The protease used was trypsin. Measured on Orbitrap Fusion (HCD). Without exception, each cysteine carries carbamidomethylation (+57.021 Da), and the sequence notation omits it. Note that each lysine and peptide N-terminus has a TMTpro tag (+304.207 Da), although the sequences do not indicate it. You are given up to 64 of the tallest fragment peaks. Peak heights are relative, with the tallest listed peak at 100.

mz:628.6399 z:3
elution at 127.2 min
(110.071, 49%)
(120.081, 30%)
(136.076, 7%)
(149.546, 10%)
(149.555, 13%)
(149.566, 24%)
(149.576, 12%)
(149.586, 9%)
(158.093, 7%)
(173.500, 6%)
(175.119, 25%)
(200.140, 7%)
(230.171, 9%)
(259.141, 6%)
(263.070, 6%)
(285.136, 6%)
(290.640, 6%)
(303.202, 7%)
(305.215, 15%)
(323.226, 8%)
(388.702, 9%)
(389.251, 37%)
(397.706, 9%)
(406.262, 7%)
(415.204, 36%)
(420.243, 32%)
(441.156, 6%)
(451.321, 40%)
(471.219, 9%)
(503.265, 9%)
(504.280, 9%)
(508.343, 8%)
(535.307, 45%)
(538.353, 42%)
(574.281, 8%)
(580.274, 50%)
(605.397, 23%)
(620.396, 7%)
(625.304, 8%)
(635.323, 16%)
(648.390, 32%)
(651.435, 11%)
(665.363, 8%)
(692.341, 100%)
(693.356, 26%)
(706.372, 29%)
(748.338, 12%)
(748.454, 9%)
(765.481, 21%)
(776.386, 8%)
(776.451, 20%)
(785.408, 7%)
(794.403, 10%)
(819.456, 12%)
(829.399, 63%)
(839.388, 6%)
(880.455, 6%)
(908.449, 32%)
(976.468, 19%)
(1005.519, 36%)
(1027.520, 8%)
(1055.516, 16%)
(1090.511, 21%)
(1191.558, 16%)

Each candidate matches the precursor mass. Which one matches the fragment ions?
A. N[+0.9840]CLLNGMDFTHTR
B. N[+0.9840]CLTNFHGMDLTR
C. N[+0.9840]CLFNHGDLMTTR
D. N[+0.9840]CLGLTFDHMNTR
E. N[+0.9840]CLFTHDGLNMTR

Answer: B

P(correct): 99%
Identified fragments: 110.071 is imm. H | 120.081 is imm. F | 158.093 is y(1)-NH3 | 175.119 is y(1) | 259.141 is y(2)-NH3 | 285.136 is internal FH | 305.215 is cleaved tag | 389.251 is y(3) | 415.204 is y(7)²⁺ | 420.243 is b(1) | 441.156 is internal HGMD | 504.280 is y(4) | 580.274 is b(2) | 625.304 is b(8)²⁺ | 635.323 is y(5) | 665.363 is a(3) | 692.341 is y(6) | 693.356 is b(3) | 748.338 is b(10)²⁺ | 794.403 is b(4) | 829.399 is y(7) | 880.455 is a(5) | 908.449 is b(5) | 976.468 is y(8) | 1027.520 is a(6) | 1055.516 is b(6) | 1090.511 is y(9) | 1191.558 is y(10)